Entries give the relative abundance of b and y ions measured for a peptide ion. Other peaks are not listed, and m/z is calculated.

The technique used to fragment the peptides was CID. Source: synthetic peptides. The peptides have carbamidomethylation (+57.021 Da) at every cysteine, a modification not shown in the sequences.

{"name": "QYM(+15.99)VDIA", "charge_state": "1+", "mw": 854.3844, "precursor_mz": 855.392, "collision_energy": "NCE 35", "mz": [439.1646, 538.2330, 564.2698, 653.2599, 727.3331, 766.3440], "intensity": [40, 70, 20, 140, 20, 1000], "ion": ["b3", "b4", "y5", "b5", "y6", "b6"]}

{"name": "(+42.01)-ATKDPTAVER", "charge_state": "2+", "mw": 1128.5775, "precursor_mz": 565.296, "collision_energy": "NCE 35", "mz": [175.1190, 215.1026, 304.1616, 343.1976, 403.2299, 458.2245, 474.2671, 508.7722, 575.3148, 672.3675, 727.3621, 787.3945, 826.4305, 915.4894, 955.4731], "intensity": [20, 10, 30, 20, 30, 550, 30, 170, 20, 1000, 10, 670, 20, 40, 20], "ion": ["y1", "b2", "y2", "b3", "y3", "b4", "y4", "y9 2+", "y5", "y6", "b7", "y7", "b8", "y8", "b9"]}

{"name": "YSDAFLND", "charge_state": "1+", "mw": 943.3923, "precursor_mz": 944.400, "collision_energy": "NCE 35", "mz": [361.1718, 366.1296, 437.1667, 508.2402, 579.2773, 584.2351, 694.3043, 697.3192, 781.3363, 811.3621], "intensity": [60, 100, 70, 200, 60, 600, 70, 1000, 20, 600], "ion": ["y3", "b3", "b4", "y4", "y5", "b5", "y6", "b6", "y7", "b7"]}

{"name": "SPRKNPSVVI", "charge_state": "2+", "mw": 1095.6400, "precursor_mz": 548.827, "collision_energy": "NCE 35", "mz": [185.0921, 231.1703, 330.2387, 340.6956, 341.1932, 384.2116, 417.2708, 433.7458, 456.7849, 469.2881, 483.2800, 505.3113, 514.3235, 583.3311, 680.3839, 756.4614, 767.4158, 866.4843], "intensity": [30, 90, 20, 20, 40, 70, 40, 1000, 40, 430, 640, 30, 90, 190, 20, 20, 40, 230], "ion": ["b2", "y2", "y3", "b6 2+", "b3", "b7 2+", "y4", "b8 2+", "y8 2+", "b4", "b9 2+", "y9 2+", "y5", "b5", "b6", "y7", "b7", "b8"]}

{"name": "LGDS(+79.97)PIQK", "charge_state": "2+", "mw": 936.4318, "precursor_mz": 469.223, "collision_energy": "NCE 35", "mz": [147.1128, 171.1128, 243.1577, 275.1714, 286.1397, 326.6569, 384.1704, 388.2554, 412.6811, 453.1381, 485.3082, 550.1909, 652.3066, 663.2750, 767.3335, 791.3335, 824.3550], "intensity": [270, 270, 70, 240, 310, 70, 210, 140, 320, 620, 1000, 30, 420, 260, 560, 350, 920], "ion": ["y1", "b2", "y4 2+", "y2", "b3", "y5 2+", "y6 2+", "y3", "y7 2+", "b4", "y4", "b5", "y5", "b6", "y6", "b7", "y7"]}

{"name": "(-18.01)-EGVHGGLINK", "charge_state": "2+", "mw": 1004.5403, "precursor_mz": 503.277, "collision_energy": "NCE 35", "mz": [147.1128, 261.1557, 369.7165, 374.2398, 405.1881, 419.2507, 462.2096, 487.3239, 519.2310, 544.3453, 601.3668, 632.3151, 738.4257, 745.3992, 859.4421], "intensity": [30, 260, 540, 100, 560, 60, 130, 40, 90, 160, 1000, 500, 40, 710, 410], "ion": ["y1", "y2", "y7 2+", "y3", "b4", "y8 2+", "b5", "y4", "b6", "y5", "y6", "b7", "y7", "b8", "b9"]}

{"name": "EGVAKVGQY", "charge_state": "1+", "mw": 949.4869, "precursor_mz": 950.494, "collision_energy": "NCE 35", "mz": [286.1397, 310.1397, 357.1768, 466.2296, 485.2718, 584.3402, 594.3246, 641.3617, 665.3617, 764.4301, 769.4203, 821.4516], "intensity": [42, 10, 62, 31, 177, 802, 417, 208, 344, 21, 1000, 312], "ion": ["b3", "y2", "b4", "y4", "b5", "b6", "y5", "b7", "y6", "y7", "b8", "y8"]}

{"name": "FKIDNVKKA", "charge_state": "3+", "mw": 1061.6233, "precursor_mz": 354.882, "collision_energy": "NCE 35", "mz": [218.1499, 223.1603, 252.6445, 276.1707, 280.1818, 309.6659, 337.6952, 346.2449, 359.2001, 389.2547, 394.2372, 423.2476, 445.3133, 458.2847, 487.2951, 504.2816, 559.3562, 618.3246, 674.3832, 717.3930], "intensity": [40, 40, 20, 150, 250, 50, 220, 370, 30, 40, 1000, 170, 100, 620, 120, 110, 50, 20, 30, 10], "ion": ["y2", "y4 2+", "b4 2+", "b2", "y5 2+", "b5 2+", "y6 2+", "y3", "b6 2+", "b3", "y7 2+", "b7 2+", "y4", "y8 2+", "b8 2+", "b4", "y5", "b5", "y6", "b6"]}

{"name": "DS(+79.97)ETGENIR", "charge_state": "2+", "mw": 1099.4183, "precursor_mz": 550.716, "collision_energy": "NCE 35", "mz": [175.1190, 283.0326, 288.2030, 402.2459, 412.0752, 493.2029, 513.1229, 531.2885, 570.1443, 588.3100, 689.3577, 699.1869, 813.2299, 818.4003, 926.3139], "intensity": [60, 30, 60, 170, 30, 1000, 90, 70, 10, 350, 220, 30, 20, 40, 40], "ion": ["y1", "b2", "y2", "y3", "b3", "y8 2+", "b4", "y4", "b5", "y5", "y6", "b6", "b7", "y7", "b8"]}

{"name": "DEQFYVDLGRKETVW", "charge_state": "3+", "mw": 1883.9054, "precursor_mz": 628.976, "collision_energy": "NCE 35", "mz": [205.0972, 245.0768, 373.1354, 438.2403, 494.7823, 520.2038, 552.2958, 601.8300, 612.2882, 683.2672, 756.8959, 782.3356, 820.9252, 840.9150], "intensity": [24, 129, 118, 24, 118, 94, 59, 294, 12, 435, 835, 24, 1000, 188], "ion": ["y1", "b2", "b3", "y7 2+", "y8 2+", "b4", "y9 2+", "y10 2+", "b10 2+", "b5", "y12 2+", "b6", "y13 2+", "b14 2+"]}

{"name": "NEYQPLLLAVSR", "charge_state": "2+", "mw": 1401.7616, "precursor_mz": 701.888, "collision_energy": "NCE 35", "mz": [244.0928, 262.1510, 361.2194, 407.1561, 432.2565, 434.7844, 498.8137, 535.2147, 545.3406, 580.3453, 644.8666, 658.4246, 745.3515, 771.5087, 858.4356, 868.5615, 971.5197, 996.6201, 1042.5568, 1141.6252, 1159.6833, 1228.6572], "intensity": [110, 40, 40, 270, 130, 10, 10, 220, 120, 70, 20, 60, 20, 10, 70, 1000, 90, 290, 40, 70, 250, 10], "ion": ["b2", "y2", "y3", "b3", "y4", "y8 2+", "y9 2+", "b4", "y5", "y10 2+", "y11 2+", "y6", "b6", "y7", "b7", "y8", "b8", "y9", "b9", "b10", "y10", "b11"]}

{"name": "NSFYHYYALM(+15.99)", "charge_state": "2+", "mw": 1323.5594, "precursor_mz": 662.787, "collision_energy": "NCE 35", "mz": [202.0822, 279.1373, 349.1506, 350.1744, 488.7153, 512.2140, 513.2377, 523.7220, 562.2495, 580.2640, 605.7655, 649.2729, 676.3011, 812.3362, 813.3600, 975.3995, 976.4233, 1046.4366, 1123.4917, 1159.5208], "intensity": [10, 190, 60, 150, 10, 20, 50, 30, 120, 90, 80, 50, 50, 50, 80, 390, 340, 450, 100, 1000], "ion": ["b2", "y2", "b3", "y3", "y7 2+", "b4", "y4", "b8 2+", "y8 2+", "b9 2+", "y9 2+", "b5", "y5", "b6", "y6", "b7", "y7", "b8", "y8", "b9"]}

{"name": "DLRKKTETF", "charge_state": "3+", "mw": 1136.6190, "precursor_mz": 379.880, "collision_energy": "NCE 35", "mz": [166.0863, 267.1339, 313.1632, 321.2083, 371.7321, 436.2534, 455.2613, 486.7773], "intensity": [280, 30, 10, 20, 20, 80, 50, 1000], "ion": ["y1", "y2", "y5 2+", "b5 2+", "b6 2+", "b7 2+", "y7 2+", "b8 2+"]}

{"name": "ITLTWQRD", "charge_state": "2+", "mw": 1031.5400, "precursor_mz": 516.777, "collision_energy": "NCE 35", "mz": [215.1390, 290.1459, 302.6455, 328.2231, 353.1694, 409.7114, 418.2045, 429.2708, 450.2585, 460.2352, 604.2838, 615.3501, 705.3315, 743.4086, 818.4155, 899.5098, 919.4632], "intensity": [185, 93, 37, 74, 19, 148, 315, 241, 704, 1000, 389, 111, 389, 37, 537, 93, 93], "ion": ["b2", "y2", "y4 2+", "b3", "y5 2+", "y6 2+", "y3", "b4", "b7 2+", "y7 2+", "y4", "b5", "y5", "b6", "y6", "b7", "y7"]}